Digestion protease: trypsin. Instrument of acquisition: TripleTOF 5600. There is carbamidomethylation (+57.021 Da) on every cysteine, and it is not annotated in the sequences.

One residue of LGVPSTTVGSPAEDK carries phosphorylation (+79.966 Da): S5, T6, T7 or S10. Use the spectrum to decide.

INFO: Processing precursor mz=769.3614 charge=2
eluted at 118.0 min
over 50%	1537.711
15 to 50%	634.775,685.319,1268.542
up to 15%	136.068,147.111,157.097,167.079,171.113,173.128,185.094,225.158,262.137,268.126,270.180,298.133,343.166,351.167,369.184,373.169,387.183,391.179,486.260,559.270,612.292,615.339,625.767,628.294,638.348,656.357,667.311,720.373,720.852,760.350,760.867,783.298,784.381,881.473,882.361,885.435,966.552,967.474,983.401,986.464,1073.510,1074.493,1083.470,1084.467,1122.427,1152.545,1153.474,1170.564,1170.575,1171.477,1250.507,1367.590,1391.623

The answer is S10, corresponding to LGVPSTTVGS[Phospho]PAEDK. b7 at 656.357, y7 at 783.298 and y8 at 882.361 can be explained by S10 but not by T7. y7 at 783.298, y8 at 882.361 and y9 at 983.401 will fit S10 but will not fit T6. Ion(s) y7 at 783.298, y8 at 882.361 and y9 at 983.401: match for S10, no match for S5.

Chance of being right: 0.99
Peak identities:
mz,ion
147.111,y1
157.097,GV internal
171.113,b2
262.137,y2
270.180,b3
343.166,y7-H3PO4++
373.169,y3-H2O
387.183,PSTT internal
391.179,y3
559.270,y5
625.767,y12-H2O++
628.294,y6-H3PO4
634.775,y12++
638.348,b7-H2O
656.357,b7
685.319,y7-H3PO4
720.373,parent-H3PO4++
760.350,parent-H2O++
783.298,y7
784.381,y8-H3PO4
881.473,b10-H3PO4
882.361,y8
885.435,y9-H3PO4
983.401,y9
986.464,y10-H3PO4
1073.510,y11-H3PO4
1084.467,y10
1153.474,y11-H2O
1170.564,y12-H3PO4
1171.477,y11
1250.507,y12-H2O
1268.542,y12
1367.590,y13
1391.623,b14
1537.711,parent